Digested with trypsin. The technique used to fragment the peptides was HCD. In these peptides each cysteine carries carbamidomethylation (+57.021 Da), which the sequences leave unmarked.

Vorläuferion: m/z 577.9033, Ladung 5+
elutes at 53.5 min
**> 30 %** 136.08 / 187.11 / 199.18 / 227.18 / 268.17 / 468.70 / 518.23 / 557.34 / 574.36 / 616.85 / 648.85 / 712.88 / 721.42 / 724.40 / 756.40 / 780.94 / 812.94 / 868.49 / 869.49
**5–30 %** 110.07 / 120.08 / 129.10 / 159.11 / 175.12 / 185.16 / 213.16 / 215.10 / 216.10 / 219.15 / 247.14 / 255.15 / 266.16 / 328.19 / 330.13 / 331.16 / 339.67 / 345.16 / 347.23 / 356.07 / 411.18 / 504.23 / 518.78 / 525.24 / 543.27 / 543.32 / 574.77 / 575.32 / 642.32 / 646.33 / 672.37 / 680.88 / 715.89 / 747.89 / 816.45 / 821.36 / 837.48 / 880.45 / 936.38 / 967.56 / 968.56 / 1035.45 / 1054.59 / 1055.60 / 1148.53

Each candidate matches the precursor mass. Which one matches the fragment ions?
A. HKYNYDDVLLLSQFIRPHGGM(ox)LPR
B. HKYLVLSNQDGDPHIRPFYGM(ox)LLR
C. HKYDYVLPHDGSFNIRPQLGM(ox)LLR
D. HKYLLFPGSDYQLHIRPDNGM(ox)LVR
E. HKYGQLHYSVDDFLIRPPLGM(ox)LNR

Candidate A. b and y ions with a match: 19 for A, 2 for B, 3 for C, 2 for D and 3 for E.

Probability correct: 99%
Matched peaks:
  175.12 y1
  646.33 y6
  880.45 y8
  518.78 y9(2+)
  575.32 y10(2+)
  648.85 y11(2+)
  712.88 y12(2+)
  756.40 y13(2+)
  812.94 y14(2+)
  266.16 b2
  543.27 b4
  821.36 b6
  411.18 b6(2+)
  936.38 b7
  468.70 b7(2+)
  1035.45 b8
  518.23 b8(2+)
  1148.53 b9
  574.77 b9(2+)
  255.15 y2-17
  816.45 y8-64
  543.32 y10-64(2+)
  616.85 y11-64(2+)
  680.88 y12-64(2+)
  724.40 y13-64(2+)
  747.89 y13-17(2+)
  780.94 y14-64(2+)
  345.16 b5-17(2+)
  185.16 internal-VL-28
  187.11 internal-DV-28
  199.18 internal-LL-28
  213.16 internal-VL
  215.10 internal-DV
  216.10 internal-SQ
  227.18 internal-LL
  328.19 internal-DVL
  330.13 internal-DDV
  110.07 H immonium
  120.08 F immonium
  136.08 Y immonium